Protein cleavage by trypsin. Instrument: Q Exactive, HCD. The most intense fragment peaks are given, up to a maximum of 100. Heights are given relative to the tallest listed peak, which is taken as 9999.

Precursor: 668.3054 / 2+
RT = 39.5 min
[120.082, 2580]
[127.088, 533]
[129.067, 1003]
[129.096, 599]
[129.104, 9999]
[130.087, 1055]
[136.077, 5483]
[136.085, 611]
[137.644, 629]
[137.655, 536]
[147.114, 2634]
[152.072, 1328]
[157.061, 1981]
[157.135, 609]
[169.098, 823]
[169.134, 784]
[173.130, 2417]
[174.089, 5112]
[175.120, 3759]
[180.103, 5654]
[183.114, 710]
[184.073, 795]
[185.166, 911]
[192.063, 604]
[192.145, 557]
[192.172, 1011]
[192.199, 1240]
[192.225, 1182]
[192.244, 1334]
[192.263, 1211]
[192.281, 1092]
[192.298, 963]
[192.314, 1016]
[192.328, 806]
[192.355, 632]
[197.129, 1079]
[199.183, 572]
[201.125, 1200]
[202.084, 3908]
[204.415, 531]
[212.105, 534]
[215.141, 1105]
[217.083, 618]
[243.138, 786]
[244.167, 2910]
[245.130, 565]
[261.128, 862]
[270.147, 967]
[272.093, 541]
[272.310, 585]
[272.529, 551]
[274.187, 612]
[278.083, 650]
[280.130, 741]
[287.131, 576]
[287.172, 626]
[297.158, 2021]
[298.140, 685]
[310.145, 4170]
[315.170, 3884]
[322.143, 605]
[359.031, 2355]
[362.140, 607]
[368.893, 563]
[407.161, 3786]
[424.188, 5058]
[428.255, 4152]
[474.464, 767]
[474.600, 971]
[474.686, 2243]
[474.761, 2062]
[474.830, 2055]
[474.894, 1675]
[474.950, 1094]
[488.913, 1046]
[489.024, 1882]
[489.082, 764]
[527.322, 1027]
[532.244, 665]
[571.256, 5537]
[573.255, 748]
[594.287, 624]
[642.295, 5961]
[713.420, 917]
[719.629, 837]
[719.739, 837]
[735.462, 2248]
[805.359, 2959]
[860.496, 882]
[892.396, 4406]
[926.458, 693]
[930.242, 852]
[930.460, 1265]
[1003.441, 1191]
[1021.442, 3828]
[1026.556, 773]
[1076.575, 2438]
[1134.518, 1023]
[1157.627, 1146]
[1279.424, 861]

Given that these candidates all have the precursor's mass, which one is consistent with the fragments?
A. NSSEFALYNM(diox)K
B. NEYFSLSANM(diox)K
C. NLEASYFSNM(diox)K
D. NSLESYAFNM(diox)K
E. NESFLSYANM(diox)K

NSLESYAFNM(diox)K, candidate D.

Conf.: 90%
Peak annotations: immonium F (120.082); y1-H2O (129.104); y1-NH3 (130.087); immonium Y (136.077); y1 (147.114); a2 (174.089); b2-H2O (184.073); b2 (202.084); a3 (287.172); b3-H2O (297.158); b3-NH3 (298.140); y2 (310.145); b3 (315.170); internal SYA (322.143); y3-NH3 (407.161); y3 (424.188); y4 (571.256); y5 (642.295); y6 (805.359); y7 (892.396); y8 (1021.442); y9 (1134.518)